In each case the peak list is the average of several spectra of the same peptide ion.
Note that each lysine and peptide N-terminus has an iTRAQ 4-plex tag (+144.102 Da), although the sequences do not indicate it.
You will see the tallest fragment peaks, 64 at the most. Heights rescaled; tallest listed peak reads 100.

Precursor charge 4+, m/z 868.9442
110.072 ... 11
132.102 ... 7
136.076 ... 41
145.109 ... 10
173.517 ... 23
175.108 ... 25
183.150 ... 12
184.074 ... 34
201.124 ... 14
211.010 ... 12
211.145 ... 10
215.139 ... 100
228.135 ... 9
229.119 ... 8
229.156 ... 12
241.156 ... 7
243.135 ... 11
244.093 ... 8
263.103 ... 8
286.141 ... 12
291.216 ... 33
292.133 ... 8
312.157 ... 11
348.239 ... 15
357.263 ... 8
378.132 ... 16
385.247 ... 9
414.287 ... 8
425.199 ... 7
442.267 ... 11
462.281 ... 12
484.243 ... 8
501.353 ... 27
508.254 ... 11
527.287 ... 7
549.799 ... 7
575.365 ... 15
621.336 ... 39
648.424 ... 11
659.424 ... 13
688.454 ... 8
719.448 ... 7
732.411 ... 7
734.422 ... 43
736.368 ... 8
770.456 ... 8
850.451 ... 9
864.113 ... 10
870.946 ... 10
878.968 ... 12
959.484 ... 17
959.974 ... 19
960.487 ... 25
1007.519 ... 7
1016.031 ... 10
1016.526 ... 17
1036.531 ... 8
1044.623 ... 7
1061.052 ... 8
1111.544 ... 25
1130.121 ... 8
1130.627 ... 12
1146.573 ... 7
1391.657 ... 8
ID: ESFLIFDDLESLYGSMINDHSNIILNGK
Conf.: fairly high, 90%
Modifications: only the fixed ones
Formula: C150[13C]6H242N36[15N]2O49S
Annotation:
y1+: 291.216
y2+: 348.239
y3+: 462.281
y4+: 575.365
y5+: 688.454
y14++: 850.451
y15++: 878.968
y16++: 960.487
b3+: 508.254
b4+: 621.336
b5+: 734.422
b8+: 1111.544
y12-H2O++: 732.411
int FDD: 378.132
imm. H: 110.072
imm. Y: 136.076
intact tag: 145.109

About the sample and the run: Organism(s): Plasmodium falciparum. Which fragmentation method? HCD.